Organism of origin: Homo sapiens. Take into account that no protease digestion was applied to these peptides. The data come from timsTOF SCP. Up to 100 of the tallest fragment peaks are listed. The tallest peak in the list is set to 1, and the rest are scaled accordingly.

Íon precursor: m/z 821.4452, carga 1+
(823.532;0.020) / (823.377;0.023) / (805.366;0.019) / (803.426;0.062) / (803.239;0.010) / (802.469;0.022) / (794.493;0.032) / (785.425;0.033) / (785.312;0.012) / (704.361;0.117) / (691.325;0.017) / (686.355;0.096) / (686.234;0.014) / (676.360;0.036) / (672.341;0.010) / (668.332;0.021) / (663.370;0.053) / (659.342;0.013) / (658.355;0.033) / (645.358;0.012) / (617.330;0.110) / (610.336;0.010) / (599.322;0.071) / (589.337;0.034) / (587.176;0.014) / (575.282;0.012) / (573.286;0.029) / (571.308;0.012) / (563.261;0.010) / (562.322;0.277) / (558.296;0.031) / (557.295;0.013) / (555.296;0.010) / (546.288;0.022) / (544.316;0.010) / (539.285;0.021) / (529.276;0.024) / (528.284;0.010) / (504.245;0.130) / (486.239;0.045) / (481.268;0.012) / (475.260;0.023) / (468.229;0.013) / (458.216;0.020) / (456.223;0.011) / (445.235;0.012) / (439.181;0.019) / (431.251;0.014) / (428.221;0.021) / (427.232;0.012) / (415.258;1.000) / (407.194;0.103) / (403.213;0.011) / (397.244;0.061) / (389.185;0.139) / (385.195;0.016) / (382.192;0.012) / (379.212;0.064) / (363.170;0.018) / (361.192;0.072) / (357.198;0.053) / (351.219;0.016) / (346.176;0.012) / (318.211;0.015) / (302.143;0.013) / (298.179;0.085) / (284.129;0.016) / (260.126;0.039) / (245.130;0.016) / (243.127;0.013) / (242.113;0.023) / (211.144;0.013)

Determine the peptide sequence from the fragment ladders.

The neutral mass is 820.438 Da for the 1+ precursor at m/z 821.4452.

From the C-terminus, the y series, with water plus one proton (19.018) as its origin:
y? 415.258: +396.240 = a gap (residues unknown)
y? 562.322: +147.064 = F
y? 663.370: +101.048 = T
MH+ exceeds the last y ion by 158.08, corresponding to a gap that could be A + S, or G + T

b series, N-terminal end first, starting from the mass of a proton (1.007):
b? 260.126: +259.119 = a gap that could be C + R, or K + M, or M + Q
b? 407.194: +147.068 = F
b? 504.245: +97.051 = P
b? 617.330: +113.085 = L/I
b? 704.361: +87.031 = S
Final b -> MH+ less water: 99.07 = V

Sequence with mass gaps: [158.08]TFPLSV. Read L as L or I.

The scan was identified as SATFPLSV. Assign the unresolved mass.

SA weighs 158.069, for the gap of 158.08.
Calculated mass 820.433 Da; observed 820.438 Da.

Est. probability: 99%
Fragment matches: 415.258 (y4+); 562.322 (y5+ +F); 663.370 (y6+ +T); 260.126 (b3+ +SAT); 407.194 (b4+ +F); 504.245 (b5+ +P); 617.330 (b6+ +L); 704.361 (b7+ +S); 397.244 (y4-H2O+); 544.316 (y5-H2O+); 645.358 (y6-H2O+); 389.185 (b4-H2O+); 486.239 (b5-H2O+); 599.322 (b6-H2O+); 686.355 (b7-H2O+); 589.337 (a6+); 676.360 (a7+); 803.426 (prec-H2O+); 211.144 (internal PL); 245.130 (internal FP); 298.179 (internal PLS); 346.176 (internal TFP)